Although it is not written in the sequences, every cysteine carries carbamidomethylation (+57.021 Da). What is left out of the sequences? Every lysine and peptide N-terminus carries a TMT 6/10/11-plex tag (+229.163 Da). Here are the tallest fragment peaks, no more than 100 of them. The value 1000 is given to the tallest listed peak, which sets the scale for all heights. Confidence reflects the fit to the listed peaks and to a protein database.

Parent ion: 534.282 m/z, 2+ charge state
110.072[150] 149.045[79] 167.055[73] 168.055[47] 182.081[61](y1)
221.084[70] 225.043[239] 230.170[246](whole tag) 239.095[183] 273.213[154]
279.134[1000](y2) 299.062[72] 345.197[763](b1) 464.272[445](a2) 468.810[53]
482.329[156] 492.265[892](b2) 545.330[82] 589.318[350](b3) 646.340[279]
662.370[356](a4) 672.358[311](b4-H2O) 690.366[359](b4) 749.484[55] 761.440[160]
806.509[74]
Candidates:
- DFPTVPY - 99%
Formula: C49[13C]4H75N8[15N]O14 | Monoisotopic mass: 1066.5538 Da | Intensity explained: 71% | Bonds covered: 6 of 6 | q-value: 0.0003 | Observed mass: 1066.549 Da | Cleavage: one end was not made by the enzyme | Order taken from the database: none

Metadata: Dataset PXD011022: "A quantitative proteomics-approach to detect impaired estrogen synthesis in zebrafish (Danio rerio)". The sample comes from Danio rerio. Recorded for this sample: material: liver; time: 21 days exposure. Protease used: trypsin. Spectra were acquired on Q Exactive.